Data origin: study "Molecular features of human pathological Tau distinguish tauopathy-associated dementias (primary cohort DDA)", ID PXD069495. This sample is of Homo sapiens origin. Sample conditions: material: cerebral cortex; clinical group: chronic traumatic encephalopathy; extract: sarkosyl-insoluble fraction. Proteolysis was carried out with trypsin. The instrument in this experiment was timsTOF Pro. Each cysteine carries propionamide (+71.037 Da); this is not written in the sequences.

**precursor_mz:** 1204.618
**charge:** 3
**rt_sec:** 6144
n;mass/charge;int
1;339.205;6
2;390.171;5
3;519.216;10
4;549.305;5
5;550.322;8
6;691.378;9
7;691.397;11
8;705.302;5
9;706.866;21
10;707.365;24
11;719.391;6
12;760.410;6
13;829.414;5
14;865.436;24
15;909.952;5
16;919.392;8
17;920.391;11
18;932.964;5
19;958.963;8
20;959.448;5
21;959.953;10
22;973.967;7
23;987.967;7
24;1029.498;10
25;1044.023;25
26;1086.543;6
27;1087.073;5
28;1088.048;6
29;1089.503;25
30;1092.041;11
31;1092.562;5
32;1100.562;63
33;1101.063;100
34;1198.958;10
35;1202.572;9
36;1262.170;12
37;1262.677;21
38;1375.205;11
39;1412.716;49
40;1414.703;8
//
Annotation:
ion	m/z
y3	390.171
y4	519.216
y5	705.302
y7	919.392
y9	1089.503
y10	1202.572
y12	1412.716
y12++	706.866
b5	549.305
b7	691.397
b8	865.436
b15++	829.414
b18++	958.963
b20++	1044.023
b21++	1100.562
b24++	1262.170
b21-NH3++	1092.041
parent-NH3+++	1198.958
y12++ isotope	707.365
b21++ isotope	1101.063
b24++ isotope	1262.677
Putative IDs:
  GHLQIAACPNQDPLQGTTGLIPLLGIDVWEHAY (prob. 90%)
Molecular formula: C163H251N43O48S; Theoretical neutral mass: 3610.8242 Da; Bonds covered: 13 of 32; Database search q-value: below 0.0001; Protein match: Superoxide dismutase [Mn], mitochondrial (SOD2, P04179); Protein positions: 157-189; Cleavage: one end was not made by the enzyme; Residues whose order the peaks leave open: G1-I5, P9-Q15, G16-T18, G19-L20, P22-L23, G25-I26, D27-V28, H31-Y33